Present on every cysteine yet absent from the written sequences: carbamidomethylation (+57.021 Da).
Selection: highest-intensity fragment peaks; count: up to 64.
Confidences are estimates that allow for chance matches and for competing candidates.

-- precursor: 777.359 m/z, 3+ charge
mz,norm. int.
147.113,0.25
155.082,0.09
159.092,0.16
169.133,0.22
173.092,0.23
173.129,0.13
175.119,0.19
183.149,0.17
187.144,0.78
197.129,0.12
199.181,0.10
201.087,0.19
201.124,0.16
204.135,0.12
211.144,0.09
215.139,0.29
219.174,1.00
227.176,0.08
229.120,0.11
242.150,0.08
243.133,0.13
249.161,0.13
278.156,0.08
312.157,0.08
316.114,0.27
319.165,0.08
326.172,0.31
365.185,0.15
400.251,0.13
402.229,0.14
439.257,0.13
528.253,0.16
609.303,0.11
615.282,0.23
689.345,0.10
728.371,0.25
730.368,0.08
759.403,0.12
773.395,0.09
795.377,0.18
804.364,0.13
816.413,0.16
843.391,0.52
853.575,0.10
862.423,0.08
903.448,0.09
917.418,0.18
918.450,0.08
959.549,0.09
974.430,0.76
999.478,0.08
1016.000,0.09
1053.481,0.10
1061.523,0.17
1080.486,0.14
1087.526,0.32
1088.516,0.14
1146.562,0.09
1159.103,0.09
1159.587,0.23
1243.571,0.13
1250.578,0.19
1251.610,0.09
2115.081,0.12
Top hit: AEDYPIDLYYLMDLSYSMK [very strong, 99%]
Modified residues: none
Chemical formula: C107H156N20O34S2
Calculated monoisotopic mass: 2329.0534 Da
Matched intensity: 39%
Bonds covered: 13 of 18
Protein match: Integrin beta-1 (ITGB1, P05556)
Protein positions: 138-156
Species: Homo sapiens
Precursor neutral mass: 2329.055 Da
Order not shown by the fragments: A1-E2, Y4-L8
Labelled peaks: 147.113 [y1], 278.156 [y2], 365.185 [y3], 528.253 [y4], 615.282 [y5], 728.371 [y6], 843.391 [y7], 974.430 [y8], 1087.526 [y9], 1250.578 [y10], 201.087 [b2], 316.114 [b3], 917.418 [b8], 1080.486 [b9], 1243.571 [b10], 999.478 [y16-NH3++], 173.092 [a2], 326.172 [int. PID], 439.257 [int. PIDL]

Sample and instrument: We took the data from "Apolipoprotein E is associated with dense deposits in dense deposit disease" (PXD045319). Sample organism: Homo sapiens. Sample conditions: material: laser-microdissected glomeruli (FFPE kidney biopsy); clinical group: dense deposit disease. Protein cleavage by trypsin.